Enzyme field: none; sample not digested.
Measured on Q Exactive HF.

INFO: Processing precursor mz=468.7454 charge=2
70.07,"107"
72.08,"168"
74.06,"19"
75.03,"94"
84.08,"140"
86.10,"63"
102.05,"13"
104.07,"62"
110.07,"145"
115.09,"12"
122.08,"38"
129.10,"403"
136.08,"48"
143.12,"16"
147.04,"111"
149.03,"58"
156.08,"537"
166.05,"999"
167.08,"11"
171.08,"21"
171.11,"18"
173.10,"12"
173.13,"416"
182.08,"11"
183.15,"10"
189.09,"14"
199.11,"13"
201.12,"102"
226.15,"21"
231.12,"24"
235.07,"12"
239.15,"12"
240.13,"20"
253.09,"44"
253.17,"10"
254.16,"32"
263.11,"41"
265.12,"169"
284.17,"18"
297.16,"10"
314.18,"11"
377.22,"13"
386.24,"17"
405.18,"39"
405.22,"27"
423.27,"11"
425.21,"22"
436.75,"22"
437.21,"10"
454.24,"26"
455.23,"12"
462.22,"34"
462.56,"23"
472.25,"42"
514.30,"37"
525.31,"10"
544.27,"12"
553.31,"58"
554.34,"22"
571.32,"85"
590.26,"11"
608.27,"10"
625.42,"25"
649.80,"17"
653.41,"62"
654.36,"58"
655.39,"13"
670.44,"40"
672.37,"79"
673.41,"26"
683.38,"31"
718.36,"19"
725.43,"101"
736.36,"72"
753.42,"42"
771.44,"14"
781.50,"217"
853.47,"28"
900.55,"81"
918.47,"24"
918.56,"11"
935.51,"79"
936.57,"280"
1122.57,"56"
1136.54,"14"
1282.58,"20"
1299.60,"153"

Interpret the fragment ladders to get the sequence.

The precursor, m/z 468.7454 with charge state 2+, has neutral mass 935.476 Da.

y series, read from the C-terminus, starting from water plus a proton (19.018):
y1 166.05: +147.03 = M(+15.99)
y2 265.12: +99.07 = V
y(n) 608.27: +343.15 = residues left unassigned
y(n) 736.36: +128.09 = K
Gap from the last y ion to MH+: 200.12 = a mass that would fit L/I + S, or T + V

b ladder, starting at 1.007 for a proton, read from the N-terminus:
b2 201.12: +200.11 = a mass that would fit L/I + S, or T + V
b4 386.24: +185.12 = a mass that would fit G + K
b5 514.30: +128.06 = Q
b6 571.32: +57.02 = G
b7 672.37: +101.05 = T
b8 771.44: +99.07 = V
Beyond the last b ion, up to the whole peptide (MH+, less water): 147.03 = M(+15.99)

Joining the ladders at b 386.24 and y 608.27: 57.02 = G

These steps get as far as <gap 200.11>KGQGTVM(ox), leaving the gaps open.

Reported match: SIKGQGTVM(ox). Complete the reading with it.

200.11 = SI (calculated 200.116)
Total: 935.475 Da calculated, 935.476 Da from the precursor.

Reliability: 0.99
Peak labels: {"166.05": "y1 +M(ox)", "265.12": "y2 +V", "608.27": "y6", "736.36": "y7 +K", "201.12": "b2 +SI", "386.24": "b4 +KG", "514.30": "b5 +Q", "571.32": "b6 +G", "672.37": "b7 +T", "771.44": "b8 +V", "102.05": "y1-CH4SO", "405.18": "y4-H2O", "544.27": "y6-CH4SO", "590.26": "y6-H2O", "718.36": "y7-H2O", "553.31": "b6-H2O", "654.36": "b7-H2O", "753.42": "b8-H2O", "377.22": "b8-H2O(2+)", "173.13": "a2", "436.75": "prec-CH4SO(2+)", "314.18": "int KGQ", "72.08": "V immonium", "74.06": "T immonium", "84.08": "K-NH3 immonium", "86.10": "L/I immonium"}